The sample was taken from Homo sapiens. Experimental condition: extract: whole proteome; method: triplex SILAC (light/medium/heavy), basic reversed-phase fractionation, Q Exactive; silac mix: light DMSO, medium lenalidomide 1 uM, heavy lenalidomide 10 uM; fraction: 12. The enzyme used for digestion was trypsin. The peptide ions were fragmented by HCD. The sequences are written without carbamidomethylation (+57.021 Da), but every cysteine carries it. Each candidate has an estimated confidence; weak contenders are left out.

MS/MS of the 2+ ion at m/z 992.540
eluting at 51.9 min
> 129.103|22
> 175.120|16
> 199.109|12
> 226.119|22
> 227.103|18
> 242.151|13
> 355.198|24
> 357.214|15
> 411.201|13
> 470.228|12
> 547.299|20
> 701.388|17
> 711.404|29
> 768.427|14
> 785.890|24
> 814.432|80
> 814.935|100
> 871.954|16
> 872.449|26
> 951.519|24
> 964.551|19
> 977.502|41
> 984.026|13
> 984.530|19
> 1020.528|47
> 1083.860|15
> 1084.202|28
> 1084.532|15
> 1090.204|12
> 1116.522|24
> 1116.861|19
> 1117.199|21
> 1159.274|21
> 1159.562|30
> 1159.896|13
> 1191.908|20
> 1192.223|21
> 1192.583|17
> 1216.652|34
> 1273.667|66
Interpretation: LKDPEKGPVPTFQPFQR (0.99)
Modifications: none
Calculated mass: 1983.0578 Da
Share of listed intensity explained: 56%
Organism: Homo sapiens
Matched peaks: 175.120: y1; 547.299: y4; 1020.528: y8; 1216.652: y10; 1273.667: y11; 701.388: y12²⁺; 814.432: y14²⁺; 871.954: y15²⁺; 357.214: b3; 711.404: b6; 768.427: b7; 964.551: b9; 984.026: prec-NH3²⁺; 355.198: internal PEK; 470.228: internal KDPE; 814.935: y14²⁺+i; 872.449: y15²⁺+i; 984.530: prec-NH3²⁺+i